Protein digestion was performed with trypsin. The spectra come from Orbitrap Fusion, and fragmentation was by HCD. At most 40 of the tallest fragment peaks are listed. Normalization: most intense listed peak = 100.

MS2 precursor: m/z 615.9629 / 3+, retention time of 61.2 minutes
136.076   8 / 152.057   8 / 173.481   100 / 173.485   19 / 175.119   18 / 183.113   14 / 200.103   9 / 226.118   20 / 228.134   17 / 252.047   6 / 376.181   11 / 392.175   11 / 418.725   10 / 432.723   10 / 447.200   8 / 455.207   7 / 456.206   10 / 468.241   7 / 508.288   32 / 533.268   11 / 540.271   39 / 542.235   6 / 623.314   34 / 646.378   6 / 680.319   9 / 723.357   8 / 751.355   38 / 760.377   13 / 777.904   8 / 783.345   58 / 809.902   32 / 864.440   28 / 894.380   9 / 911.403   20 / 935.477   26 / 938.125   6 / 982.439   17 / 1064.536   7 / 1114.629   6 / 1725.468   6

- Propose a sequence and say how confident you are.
  VMSHPQALAQC(cam)DGYLR
Reliability: 99%
Could also be: n/a

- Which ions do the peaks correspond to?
  175.119 (y1); 508.288 (y4); 623.314 (y5); 783.345 (y6); 392.175 (y6^2); 911.403 (y7); 456.206 (y7^2); 982.439 (y8); 455.207 (b4); 680.319 (b6); 751.355 (b7); 376.181 (b7^2); 864.440 (b8); 432.723 (b8^2); 935.477 (b9); 468.241 (b9^2); 894.380 (y7-NH3); 447.200 (y7-H2O^2); 723.357 (a7); 200.103 (QA internal); 226.118 (PQ internal); 136.076 (immonium Y)

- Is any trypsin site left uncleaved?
  None were missed.

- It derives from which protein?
  Uncharacterized protein (CHLRE_06g261800v5, A0A2K3DMS7), residues 164 to 179.